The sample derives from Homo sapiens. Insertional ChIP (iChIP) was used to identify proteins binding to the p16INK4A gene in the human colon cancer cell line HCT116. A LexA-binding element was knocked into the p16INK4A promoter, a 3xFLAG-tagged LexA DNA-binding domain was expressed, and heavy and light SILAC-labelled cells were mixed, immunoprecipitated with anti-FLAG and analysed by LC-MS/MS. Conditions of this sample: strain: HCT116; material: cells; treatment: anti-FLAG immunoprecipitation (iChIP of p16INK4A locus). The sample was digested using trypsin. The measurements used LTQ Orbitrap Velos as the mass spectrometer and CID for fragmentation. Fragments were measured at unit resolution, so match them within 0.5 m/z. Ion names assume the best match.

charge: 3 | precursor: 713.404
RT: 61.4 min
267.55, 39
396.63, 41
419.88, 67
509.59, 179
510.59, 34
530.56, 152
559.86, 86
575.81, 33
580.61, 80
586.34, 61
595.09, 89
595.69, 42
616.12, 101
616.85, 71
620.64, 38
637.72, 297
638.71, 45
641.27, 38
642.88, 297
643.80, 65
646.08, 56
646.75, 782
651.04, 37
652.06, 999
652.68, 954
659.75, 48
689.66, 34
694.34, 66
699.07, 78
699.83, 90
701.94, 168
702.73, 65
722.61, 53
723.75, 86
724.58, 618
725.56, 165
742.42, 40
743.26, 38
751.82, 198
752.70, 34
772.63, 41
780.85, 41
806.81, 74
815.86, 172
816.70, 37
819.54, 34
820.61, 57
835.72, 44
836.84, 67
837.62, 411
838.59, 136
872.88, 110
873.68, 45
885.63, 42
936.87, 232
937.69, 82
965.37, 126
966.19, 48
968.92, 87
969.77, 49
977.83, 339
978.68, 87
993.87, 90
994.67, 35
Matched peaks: 267.55 y3 +GGK(+6.02) | 509.59 y5 +NQ | 637.72 y6 +Q | 724.58 y7 +S | 837.62 y8 +L | 836.84 y15^2 | 977.83 y18^2 +PGQ | 580.61 b6 | 595.09 b11^2 | 751.82 b14^2 +LLS | 815.86 b15^2 +Q | 872.88 b16^2 +N | 936.87 b17^2 +Q | 965.37 b18^2 +G | 993.87 b19^2 +G | 820.61 y8-NH3 | 968.92 y18-H2O^2 | 510.59 y5+i | 638.71 y6+i | 725.56 y7+i | 838.59 y8+i
Candidate: ALPGQLK(+6.02)PFETLLSQNQGGK(+6.02)
Probability: 0.99
Could also be: none found
Mods: a heavy SILAC label on K7 and a heavy SILAC label on K20 | Chemical formula: C83[13C]12H156N26O29 | Bond coverage: 12 of 19 | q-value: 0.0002 | Protein's organism: Homo sapiens | Precursor neutral mass: 2137.190 Da | Stretches of unproven order: A1-L2, P3-Q5, K7-T11